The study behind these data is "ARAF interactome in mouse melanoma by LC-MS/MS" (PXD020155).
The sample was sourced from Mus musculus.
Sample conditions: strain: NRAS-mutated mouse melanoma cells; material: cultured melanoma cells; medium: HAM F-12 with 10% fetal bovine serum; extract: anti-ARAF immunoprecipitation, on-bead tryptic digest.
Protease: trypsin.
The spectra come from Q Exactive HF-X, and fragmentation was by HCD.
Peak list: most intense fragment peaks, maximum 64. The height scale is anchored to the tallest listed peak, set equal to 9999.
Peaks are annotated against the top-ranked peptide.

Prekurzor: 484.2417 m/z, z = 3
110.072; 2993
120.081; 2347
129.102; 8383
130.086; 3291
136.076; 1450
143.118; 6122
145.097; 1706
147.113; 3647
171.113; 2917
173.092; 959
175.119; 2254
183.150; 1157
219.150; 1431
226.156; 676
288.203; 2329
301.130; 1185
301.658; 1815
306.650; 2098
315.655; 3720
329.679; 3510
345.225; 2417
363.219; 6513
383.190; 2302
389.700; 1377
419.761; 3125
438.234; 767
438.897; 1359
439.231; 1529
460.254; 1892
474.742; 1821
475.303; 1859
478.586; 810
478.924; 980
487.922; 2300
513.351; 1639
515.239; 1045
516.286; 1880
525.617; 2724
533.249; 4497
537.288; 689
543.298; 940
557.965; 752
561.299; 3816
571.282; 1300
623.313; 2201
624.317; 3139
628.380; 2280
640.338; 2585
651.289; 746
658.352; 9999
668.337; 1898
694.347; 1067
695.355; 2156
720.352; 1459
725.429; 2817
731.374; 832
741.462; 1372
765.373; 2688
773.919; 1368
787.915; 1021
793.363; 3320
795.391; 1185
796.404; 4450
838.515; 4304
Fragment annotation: {"y1+": 175.119, "y3+": 345.225, "y4+": 460.254, "y5+": 561.299, "y6+": 658.352, "y6++": 329.679, "b5+": 533.249, "b6++": 315.655, "b7+": 793.363, "y6-H2O+": 640.338, "b5-H2O+": 515.239, "b6-H2O++": 306.650, "a7+": 765.373, "Y immonium": 136.076}
Assignment: MARSSPYPTDVAR
Chance of being right: 99%
Mods: none
Chemical formula: C61H99N19O20S
Theoretical neutral mass: 1449.7034 Da
Precursor mass error: -0.1 ppm
Bond coverage: 7 of 12
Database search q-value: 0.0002
Neutral mass: 1449.703 Da
Residues whose order the peaks leave open: M1-S5, V11-A12